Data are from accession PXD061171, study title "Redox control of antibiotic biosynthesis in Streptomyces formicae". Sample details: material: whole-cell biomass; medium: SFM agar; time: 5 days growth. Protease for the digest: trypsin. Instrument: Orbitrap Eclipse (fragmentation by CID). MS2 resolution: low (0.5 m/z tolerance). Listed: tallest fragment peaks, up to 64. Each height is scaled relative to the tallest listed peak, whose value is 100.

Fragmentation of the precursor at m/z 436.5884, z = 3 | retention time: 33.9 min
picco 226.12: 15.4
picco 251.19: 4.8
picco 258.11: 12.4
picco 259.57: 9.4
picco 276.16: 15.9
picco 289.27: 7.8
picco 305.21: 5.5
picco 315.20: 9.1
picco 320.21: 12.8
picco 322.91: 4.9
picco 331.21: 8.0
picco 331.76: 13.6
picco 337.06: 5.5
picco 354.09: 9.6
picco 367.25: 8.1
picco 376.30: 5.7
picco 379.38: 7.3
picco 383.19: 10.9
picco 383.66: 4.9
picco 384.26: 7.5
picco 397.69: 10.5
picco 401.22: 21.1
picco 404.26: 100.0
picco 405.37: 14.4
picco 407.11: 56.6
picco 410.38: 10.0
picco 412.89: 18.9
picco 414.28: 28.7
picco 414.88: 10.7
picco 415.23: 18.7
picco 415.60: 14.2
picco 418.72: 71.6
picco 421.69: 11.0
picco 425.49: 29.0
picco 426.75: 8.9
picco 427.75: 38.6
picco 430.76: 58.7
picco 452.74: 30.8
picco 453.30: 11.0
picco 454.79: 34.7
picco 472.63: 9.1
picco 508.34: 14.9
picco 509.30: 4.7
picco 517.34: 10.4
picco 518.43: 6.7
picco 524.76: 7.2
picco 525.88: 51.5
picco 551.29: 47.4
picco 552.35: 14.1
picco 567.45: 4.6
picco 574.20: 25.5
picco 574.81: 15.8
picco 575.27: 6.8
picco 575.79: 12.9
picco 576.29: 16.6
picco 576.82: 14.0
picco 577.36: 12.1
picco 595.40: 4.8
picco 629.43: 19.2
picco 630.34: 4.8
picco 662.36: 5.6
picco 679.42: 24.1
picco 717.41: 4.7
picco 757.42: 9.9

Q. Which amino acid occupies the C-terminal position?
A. Alanine, A.

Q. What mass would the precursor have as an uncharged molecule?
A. Taking the proton mass 1.00728 off the m/z and then multiplying by 3 gives 1306.743 Da.

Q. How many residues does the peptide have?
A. 9 residues in total.

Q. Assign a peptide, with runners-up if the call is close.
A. (tmtpro)-VPQQHRPAA
Confidence in the match: very high
Also possible: nothing close

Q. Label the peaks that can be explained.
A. 258.11 [y3] | 276.16 [y5^2] | 376.30 [a1] | 379.38 [b4^2] | 404.26 [y7^2 or b1] | 407.11 [b8^3] | 414.28 [y4] | 430.76 [prec-18^3] | 452.74 [y8^2] | 525.88 [b6^2] | 551.29 [y5] | 552.35 [y5 iso1] | 629.43 [b3] | 630.34 [b3 iso1] | 662.36 [y6-17] | 679.42 [y6] | 757.42 [b4]

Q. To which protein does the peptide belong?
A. Uncharacterized protein (KY5_1168, A0A291Q3W7), residues 135 to 143.